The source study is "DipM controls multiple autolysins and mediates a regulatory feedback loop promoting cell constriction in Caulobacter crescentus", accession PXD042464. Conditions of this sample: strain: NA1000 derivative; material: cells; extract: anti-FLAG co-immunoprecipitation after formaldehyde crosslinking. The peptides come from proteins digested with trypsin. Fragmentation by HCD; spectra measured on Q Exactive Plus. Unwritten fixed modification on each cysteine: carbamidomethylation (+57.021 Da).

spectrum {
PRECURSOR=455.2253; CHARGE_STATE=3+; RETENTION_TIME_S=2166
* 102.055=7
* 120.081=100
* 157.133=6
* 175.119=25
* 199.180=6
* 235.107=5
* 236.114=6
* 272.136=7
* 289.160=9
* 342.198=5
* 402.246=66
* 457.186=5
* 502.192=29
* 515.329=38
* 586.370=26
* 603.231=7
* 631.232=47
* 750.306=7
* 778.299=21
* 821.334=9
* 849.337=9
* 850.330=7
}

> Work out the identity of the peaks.
y1 +R = 175.119; y2 +N = 289.160; y3 +L = 402.246; y4 +I = 515.329; y5 +A = 586.370; b2 +DR = 272.136; b4 +DD = 502.192; b5 +E = 631.232; b6 +F = 778.299; b7 +A = 849.337; a6 = 750.306; immonium E = 102.055; immonium F = 120.081

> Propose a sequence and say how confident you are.
DRDDEFAILNR
How sure: 99%

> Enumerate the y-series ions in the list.
y1, y2, y3, y4 and y5.